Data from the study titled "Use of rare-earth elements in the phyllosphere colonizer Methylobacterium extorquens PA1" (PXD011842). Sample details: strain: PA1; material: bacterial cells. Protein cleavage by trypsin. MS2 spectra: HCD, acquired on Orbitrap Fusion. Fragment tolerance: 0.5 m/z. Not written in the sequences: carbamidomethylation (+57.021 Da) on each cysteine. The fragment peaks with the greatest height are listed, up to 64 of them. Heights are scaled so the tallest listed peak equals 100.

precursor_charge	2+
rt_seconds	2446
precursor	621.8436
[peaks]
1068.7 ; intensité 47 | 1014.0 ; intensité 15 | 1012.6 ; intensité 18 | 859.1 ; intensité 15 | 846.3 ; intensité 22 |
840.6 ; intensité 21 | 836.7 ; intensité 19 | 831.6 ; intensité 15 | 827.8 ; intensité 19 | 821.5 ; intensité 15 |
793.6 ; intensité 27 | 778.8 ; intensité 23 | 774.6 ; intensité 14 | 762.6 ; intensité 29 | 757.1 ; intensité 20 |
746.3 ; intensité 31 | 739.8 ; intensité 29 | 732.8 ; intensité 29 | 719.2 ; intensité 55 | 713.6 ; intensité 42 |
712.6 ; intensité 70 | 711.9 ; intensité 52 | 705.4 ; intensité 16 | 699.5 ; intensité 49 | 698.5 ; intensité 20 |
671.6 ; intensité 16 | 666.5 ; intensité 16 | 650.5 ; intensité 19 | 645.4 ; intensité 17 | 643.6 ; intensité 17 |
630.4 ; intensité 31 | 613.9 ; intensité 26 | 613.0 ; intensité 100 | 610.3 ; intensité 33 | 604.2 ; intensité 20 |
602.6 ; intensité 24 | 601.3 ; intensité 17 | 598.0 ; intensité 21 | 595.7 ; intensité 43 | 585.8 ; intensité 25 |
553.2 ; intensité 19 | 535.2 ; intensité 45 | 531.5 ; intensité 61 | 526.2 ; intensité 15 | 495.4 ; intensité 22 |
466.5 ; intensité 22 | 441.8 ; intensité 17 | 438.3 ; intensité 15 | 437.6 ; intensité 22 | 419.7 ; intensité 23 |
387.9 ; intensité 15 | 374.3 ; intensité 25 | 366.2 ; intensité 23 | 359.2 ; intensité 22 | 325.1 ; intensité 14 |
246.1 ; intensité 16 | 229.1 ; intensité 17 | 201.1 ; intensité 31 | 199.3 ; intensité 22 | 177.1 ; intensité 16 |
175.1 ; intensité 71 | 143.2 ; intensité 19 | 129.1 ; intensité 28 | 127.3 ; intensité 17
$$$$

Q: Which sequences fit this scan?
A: ASRTDVPLLDR (0.98)

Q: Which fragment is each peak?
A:
mz,ion
175.1,y1
531.5,b5
535.2,b10(2+)
613.0,p-H2O(2+)
630.4,b6
712.6,y6
713.6,y6+i
827.8,y7
840.6,b8
1068.7,b10